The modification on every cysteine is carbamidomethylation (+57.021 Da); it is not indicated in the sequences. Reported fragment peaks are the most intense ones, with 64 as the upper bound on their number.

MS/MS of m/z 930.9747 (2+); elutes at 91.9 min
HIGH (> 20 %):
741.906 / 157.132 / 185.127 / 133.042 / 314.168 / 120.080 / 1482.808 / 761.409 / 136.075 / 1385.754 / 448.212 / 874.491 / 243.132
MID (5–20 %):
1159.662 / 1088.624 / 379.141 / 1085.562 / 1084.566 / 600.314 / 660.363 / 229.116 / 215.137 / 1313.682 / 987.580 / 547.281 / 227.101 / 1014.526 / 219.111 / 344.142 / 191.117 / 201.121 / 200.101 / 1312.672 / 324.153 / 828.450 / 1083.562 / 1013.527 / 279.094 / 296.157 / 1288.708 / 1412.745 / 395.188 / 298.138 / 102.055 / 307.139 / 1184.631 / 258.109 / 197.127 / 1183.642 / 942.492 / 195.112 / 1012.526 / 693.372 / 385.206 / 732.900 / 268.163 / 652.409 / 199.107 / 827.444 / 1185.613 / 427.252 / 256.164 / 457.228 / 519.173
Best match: FACPPEATLLTLVGRES (99%)
PTMs: only the fixed ones
Calculated monoisotopic mass: 1859.9451 Da
Share of listed intensity explained: 46%
Cleavages seen: 12 of 16
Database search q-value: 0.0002
Source protein: Secreted protein (SCO3582, Q9X935)
Position in protein: 293-309
Species: Streptomyces coelicolor
Neutral mass: 1859.935 Da
Peak assignments: 102.055 -> Imm-E, 120.080 -> Imm-F, 133.042 -> Imm-C(cam), 191.117 -> a2, 219.111 -> b2, 298.138 -> PEA internal, 324.153 -> PPE internal, 379.141 -> b3, 395.188 -> PPEA internal, 448.212 -> y4, 547.281 -> y5, 660.363 -> y6, 732.900 -> y14-18^2, 741.906 -> y14^2, 761.409 -> y7, 874.491 -> y8, 987.580 -> y9, 1088.624 -> y10, 1159.662 -> y11, 1288.708 -> y12, 1385.754 -> y13, 1482.808 -> y14

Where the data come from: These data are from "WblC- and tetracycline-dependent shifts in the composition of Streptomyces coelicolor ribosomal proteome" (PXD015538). Source organism: Streptomyces coelicolor A3(2). The study tests whether the antibiotic-responsive transcription factor WblC (WhiB7) changes the protein composition of ribosomes during tetracycline stress in Streptomyces coelicolor. 70S ribosome fractions from untreated wild type, tetracycline-treated wild type and tetracycline-treated ΔwblC cells were compared by label-free quantitative proteomics. The sample: strain: A3(2); material: 70S ribosome fraction; genotype: wild type; treatment: untreated. Protease used: trypsin. Note that the data were acquired on Q Exactive with HCD fragmentation.